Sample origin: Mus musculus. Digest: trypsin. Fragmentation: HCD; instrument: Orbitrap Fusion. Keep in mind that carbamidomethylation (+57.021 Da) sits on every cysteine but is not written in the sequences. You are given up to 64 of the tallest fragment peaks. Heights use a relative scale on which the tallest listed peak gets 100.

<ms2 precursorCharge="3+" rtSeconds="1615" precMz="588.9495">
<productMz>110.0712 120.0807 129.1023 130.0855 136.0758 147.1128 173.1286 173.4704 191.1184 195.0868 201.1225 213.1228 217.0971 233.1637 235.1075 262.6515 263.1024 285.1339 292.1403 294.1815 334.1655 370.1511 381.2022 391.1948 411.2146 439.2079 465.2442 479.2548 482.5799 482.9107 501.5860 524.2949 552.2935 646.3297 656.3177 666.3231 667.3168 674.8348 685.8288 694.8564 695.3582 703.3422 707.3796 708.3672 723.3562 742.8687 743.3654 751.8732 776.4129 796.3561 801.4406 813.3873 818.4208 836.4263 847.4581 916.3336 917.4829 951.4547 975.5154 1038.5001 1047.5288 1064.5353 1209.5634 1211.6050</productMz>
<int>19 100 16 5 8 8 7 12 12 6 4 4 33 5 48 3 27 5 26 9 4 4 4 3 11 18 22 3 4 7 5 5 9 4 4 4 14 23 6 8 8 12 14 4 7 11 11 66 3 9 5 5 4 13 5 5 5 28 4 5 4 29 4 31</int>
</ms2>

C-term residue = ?
Residue: lysine (K).

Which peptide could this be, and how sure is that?
* FDPGHFLDEK(gg)GNFK (near certain, 99%)

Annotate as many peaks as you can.
Imm-F 120.0807 | y12^2 751.8732 | a2 235.1075 | y9 1211.6050 | y8 1064.5353 | y7 951.4547 | b2 263.1024 | internal PGH 292.1403 | y10^2 674.8348 | y4 465.2442 | Imm-H 110.0712 | internal PGHF 439.2079 | y1-H2O 129.1023 | internal PGHFLD 667.3168 | y5 707.3796 | y6 836.4263 | y11^2 703.3422 | y12-NH3^2 743.3654 | y12-H2O^2 742.8687 | y2 294.1815 | internal PGHFL 552.2935 | y1 147.1128 | internal GH 195.0868 | y1-NH3 130.0855 | internal HF 285.1339 | y12^3 501.5860 | y6-H2O 818.4208 | y10-NH3^2 666.3231 | y3-NH3 391.1948